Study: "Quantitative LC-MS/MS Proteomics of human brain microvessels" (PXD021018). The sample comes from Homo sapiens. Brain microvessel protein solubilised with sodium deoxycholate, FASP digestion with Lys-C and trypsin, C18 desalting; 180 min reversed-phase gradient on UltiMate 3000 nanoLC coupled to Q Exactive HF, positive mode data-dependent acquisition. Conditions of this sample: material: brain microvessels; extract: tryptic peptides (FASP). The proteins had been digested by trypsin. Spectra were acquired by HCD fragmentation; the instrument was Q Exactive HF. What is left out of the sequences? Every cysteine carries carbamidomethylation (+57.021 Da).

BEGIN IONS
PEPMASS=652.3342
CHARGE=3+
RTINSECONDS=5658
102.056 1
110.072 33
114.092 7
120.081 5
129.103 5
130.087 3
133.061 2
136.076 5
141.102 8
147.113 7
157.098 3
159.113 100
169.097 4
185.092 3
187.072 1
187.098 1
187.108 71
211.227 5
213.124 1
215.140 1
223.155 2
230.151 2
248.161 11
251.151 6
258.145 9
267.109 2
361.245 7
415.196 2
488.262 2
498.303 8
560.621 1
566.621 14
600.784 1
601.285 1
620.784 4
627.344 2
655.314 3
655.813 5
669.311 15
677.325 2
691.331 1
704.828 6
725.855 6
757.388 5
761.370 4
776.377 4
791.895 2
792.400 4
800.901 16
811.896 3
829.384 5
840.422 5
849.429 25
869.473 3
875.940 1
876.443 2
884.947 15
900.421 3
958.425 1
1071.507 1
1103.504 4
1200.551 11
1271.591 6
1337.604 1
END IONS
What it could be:
1) SVAPSFRPEDELEHLTK (0.99)
PTMs: none; Chemical formula: C86H135N23O29; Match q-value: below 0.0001; Protein: Lipoma-preferred partner (LPP, Q93052); Location: 382-398; Taxon: Homo sapiens; Order not shown by the fragments: S1-V2, F6-D10, E11-L12
Fragment matches:
159.113  a2
187.108  b2
110.072  immonium H
849.429  y14++
800.901  y13++
884.947  y15++
566.621  y14+++
248.161  y2
258.145  b3
498.303  y4
147.113  y1
361.245  y3
251.151  internal HL
129.103  y1-H2O
757.388  y12++
840.422  y14-H2O++
120.081  immonium F
169.097  b2-H2O
130.087  y1-NH3
869.473  y7
157.098  internal PS-CO
185.092  internal PS
876.443  y15-H2O++ isotope
230.151  a3
223.155  internal HL-CO
627.344  y5
791.895  y13-H2O++
488.262  internal PSFR
267.109  internal EH
875.940  y15-H2O++
102.056  immonium E
215.140  internal LT